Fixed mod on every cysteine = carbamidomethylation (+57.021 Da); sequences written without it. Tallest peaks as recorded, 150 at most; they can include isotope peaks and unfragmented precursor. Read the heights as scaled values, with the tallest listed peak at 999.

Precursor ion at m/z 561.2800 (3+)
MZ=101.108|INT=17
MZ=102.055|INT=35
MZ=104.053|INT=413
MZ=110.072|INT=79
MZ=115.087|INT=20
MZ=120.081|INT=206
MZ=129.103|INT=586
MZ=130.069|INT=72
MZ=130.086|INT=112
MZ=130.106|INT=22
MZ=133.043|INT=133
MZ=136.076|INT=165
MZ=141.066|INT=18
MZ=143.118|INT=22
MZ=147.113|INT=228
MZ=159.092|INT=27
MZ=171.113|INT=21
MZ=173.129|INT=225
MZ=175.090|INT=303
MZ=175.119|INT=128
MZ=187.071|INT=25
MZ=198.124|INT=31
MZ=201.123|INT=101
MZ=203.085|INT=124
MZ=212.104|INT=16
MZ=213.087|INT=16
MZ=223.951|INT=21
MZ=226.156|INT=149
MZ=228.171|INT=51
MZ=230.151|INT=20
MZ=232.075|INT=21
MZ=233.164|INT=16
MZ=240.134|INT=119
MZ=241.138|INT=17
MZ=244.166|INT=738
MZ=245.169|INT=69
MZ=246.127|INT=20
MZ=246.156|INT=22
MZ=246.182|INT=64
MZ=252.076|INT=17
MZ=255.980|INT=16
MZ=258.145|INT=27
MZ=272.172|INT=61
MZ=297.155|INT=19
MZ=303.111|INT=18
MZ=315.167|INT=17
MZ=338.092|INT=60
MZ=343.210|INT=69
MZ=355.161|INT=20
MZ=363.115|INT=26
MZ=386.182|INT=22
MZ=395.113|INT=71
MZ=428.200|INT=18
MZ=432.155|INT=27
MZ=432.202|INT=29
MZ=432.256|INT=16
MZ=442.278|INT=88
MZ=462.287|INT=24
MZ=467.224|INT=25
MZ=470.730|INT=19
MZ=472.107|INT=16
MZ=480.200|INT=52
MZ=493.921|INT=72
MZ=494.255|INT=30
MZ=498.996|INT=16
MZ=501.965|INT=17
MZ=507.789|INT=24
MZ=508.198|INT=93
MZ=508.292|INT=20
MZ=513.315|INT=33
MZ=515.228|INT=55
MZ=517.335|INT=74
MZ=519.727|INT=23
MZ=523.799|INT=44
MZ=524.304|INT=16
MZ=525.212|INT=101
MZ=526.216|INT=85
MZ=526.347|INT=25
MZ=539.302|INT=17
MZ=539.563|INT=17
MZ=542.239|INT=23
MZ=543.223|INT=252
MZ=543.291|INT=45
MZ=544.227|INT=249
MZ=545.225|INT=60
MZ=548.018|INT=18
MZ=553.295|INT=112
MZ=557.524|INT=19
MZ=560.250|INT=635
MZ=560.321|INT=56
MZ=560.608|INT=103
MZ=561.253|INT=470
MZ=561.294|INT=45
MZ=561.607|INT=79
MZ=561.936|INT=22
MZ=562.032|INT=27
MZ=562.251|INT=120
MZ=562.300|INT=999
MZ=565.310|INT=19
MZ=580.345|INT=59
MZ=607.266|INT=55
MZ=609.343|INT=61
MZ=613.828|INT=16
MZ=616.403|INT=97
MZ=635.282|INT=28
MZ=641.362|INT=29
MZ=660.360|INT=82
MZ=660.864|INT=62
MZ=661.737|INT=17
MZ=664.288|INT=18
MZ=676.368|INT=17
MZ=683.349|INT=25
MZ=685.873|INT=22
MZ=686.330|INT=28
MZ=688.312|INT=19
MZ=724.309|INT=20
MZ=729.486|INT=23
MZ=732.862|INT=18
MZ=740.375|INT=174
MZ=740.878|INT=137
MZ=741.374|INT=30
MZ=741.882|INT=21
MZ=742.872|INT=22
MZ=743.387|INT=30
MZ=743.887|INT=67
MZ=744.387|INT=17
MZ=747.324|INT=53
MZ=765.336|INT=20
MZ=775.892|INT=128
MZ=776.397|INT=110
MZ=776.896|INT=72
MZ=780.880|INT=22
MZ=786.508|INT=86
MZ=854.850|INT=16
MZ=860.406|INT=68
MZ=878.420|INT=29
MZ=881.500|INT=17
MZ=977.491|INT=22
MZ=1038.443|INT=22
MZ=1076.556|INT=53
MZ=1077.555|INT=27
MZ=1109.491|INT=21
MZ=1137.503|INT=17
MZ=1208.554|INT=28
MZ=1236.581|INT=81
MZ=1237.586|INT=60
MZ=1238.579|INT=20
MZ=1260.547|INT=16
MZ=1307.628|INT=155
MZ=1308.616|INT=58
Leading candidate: MACCLLYRGDVVPK
Posterior probability: 99%
Molecular formula: C72H120N20O20S3
Calculated monoisotopic mass: 1680.8150 Da
Bond coverage: 7 of 13
Precursor neutral mass: 1680.818 Da
Fragment ions: 147.113 y1; 244.166 y2; 523.799 y9^2+; 580.345 y10^2+; 660.360 y11^2+; 740.375 y12^2+; 493.921 y12^3+; 775.892 y13^2+; 203.085 b2; 363.115 b3; 129.103 y1-18; 130.086 y1-17; 226.156 y2-18; 175.090 a2; 101.108 imm. K; 104.053 imm. M; 133.043 imm. C(cam); 136.076 imm. Y; 130.106 y1-18 isotope; 245.169 y2 isotope; 494.255 y12^3+ isotope; 524.304 y9^2+ isotope; 660.864 y11^2+ isotope; 740.878 y12^2+ isotope; 741.374 y12^2+ 2nd isotope; 741.882 y12^2+ 3rd isotope; 776.397 y13^2+ isotope; 776.896 y13^2+ 2nd isotope

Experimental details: organism=Homo sapiens. The sample: strain: K562; material: cytoplasmic fraction; extract: total protein; method: nanoLC-MS/MS Q Exactive Plus, data-dependent. The peptide ions were fragmented by HCD.